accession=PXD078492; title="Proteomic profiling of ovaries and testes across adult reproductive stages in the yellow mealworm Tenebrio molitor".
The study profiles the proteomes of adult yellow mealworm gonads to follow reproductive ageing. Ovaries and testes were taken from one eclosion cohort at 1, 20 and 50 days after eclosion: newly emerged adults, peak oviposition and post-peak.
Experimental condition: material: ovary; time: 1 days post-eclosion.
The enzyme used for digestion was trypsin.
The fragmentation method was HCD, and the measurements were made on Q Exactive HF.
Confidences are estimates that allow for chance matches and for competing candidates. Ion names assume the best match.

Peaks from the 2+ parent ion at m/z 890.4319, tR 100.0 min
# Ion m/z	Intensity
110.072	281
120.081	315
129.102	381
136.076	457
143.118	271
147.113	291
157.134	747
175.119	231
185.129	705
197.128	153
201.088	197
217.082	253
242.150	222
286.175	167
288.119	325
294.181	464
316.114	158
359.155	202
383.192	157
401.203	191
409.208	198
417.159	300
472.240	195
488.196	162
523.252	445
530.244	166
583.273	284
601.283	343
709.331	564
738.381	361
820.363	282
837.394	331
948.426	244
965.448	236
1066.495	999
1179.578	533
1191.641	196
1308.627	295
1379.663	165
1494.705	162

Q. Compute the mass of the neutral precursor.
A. Applying (m/z − 1.00728) × 2 yields 1778.849 Da.

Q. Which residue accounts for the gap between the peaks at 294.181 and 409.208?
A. The spacing comes out at 115.027. That corresponds to aspartate (D), residue mass 115.027.

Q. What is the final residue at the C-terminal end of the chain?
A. That is lysine (K).

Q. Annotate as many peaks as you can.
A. 1066.495 (y8); 157.134 (a2); 185.129 (b2); 709.331 (y5); 1179.578 (y9); 294.181 (y2); 523.252 (y4); 129.102 (y1-18); 601.283 (b6); 837.394 (y6); 288.119 (int. TDA); 120.081 (immonium F); 417.159 (int. TDAE); 1308.627 (y10); 147.113 (y1); 583.273 (b6-18); 820.363 (y6-17); 217.082 (int. TD); 948.426 (y7-17); 965.448 (y7); 409.208 (y3); 201.088 (int. AE); 472.240 (b5); 401.203 (b4); 286.175 (b3); 1379.663 (y11); 316.114 (int. DAE); 383.192 (b4-18)

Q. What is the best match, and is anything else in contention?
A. {"ALTDAEITQQWNDFK": "99%"}

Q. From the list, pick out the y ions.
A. y1, y2, y3, y4, y5, y6, y7, y8, y9, y10 and y11.

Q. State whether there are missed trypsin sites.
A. It has none.